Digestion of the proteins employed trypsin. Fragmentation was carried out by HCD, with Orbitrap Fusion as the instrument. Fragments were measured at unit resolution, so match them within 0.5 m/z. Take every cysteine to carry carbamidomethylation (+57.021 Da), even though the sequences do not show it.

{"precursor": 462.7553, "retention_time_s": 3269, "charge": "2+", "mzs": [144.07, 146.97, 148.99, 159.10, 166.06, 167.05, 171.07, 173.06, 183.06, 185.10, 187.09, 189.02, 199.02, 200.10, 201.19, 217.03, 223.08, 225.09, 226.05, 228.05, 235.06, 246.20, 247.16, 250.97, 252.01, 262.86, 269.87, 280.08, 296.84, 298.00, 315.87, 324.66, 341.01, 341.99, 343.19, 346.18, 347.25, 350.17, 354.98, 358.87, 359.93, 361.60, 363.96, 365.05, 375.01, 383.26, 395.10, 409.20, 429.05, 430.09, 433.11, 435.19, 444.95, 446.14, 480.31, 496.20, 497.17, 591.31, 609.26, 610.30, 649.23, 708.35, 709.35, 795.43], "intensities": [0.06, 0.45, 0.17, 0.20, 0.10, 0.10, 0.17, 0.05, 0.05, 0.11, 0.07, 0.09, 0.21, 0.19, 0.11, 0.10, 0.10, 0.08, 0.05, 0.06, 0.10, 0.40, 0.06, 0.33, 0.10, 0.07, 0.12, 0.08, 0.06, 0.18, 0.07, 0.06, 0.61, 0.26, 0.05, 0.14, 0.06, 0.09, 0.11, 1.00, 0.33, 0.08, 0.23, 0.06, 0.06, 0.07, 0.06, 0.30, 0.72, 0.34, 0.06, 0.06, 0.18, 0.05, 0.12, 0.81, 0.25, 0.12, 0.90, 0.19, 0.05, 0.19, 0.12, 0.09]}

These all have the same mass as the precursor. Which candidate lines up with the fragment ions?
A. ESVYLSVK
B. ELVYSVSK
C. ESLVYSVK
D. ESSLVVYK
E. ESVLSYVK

E fits best. How many b and y ions does each candidate match? 9 for A, 3 for B, 9 for C, 6 for D and 11 for E.

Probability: 0.99
Annotation:
146.97 → y1
189.02 → a2
199.02 → b2-H2O
217.03 → b2
228.05 → y2-H2O
246.20 → y2
298.00 → b3-H2O
409.20 → y3
429.05 → b4
496.20 → y4
497.17 → y4 M+1
591.31 → y5-H2O
609.26 → y5
610.30 → y5 M+1
708.35 → y6
795.43 → y7